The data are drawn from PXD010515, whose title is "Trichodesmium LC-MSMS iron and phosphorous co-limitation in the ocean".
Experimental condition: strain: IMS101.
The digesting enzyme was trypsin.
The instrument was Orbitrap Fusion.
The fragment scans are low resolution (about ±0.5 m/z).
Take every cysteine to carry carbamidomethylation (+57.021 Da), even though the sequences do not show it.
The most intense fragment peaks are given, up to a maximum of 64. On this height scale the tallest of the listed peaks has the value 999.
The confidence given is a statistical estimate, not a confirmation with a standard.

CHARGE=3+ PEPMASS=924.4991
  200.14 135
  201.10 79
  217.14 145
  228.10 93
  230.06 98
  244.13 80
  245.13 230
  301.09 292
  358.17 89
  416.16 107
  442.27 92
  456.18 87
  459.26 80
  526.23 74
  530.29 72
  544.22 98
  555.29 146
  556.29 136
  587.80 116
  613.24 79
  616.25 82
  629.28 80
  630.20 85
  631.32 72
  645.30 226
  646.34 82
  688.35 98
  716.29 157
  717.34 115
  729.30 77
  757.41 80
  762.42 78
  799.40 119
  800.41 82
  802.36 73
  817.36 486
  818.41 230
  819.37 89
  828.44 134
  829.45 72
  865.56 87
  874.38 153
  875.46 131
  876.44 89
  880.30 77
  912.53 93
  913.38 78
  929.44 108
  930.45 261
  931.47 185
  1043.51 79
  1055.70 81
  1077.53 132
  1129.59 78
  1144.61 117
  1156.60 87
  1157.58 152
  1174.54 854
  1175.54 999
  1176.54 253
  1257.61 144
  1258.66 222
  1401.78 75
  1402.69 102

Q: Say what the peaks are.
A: 1174.54 (y11+), 817.36 (y8+), 301.09 (y3+), 930.45 (y9+), 818.41 (y8+ M+1), 645.30 (y6+), 931.47 (y9+ M+1), 716.29 (y7+), 1157.58 (y11-NH3+), 555.29 (b5+), 1257.61 (b12+), 200.14 (b2+), 828.44 (b8+), 1077.53 (y10+), 799.40 (b15++ or y8-H2O+), 587.80 (y11++), 929.44 (b9+), 416.16 (y4+), 544.22 (y5+), 442.27 (b4+), 1156.60 (y11-H2O+ or y22-H2O++), 646.34 (y6+ M+1), 244.13 (y2+), 629.28 (b12++), 729.30 (b7+), 1401.78 (y13+), 526.23 (y5-H2O+), 829.45 (b8+ M+1)

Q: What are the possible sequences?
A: AKIELSSVTQAEINLPFITATQDGPK
Assignment confidence: 99%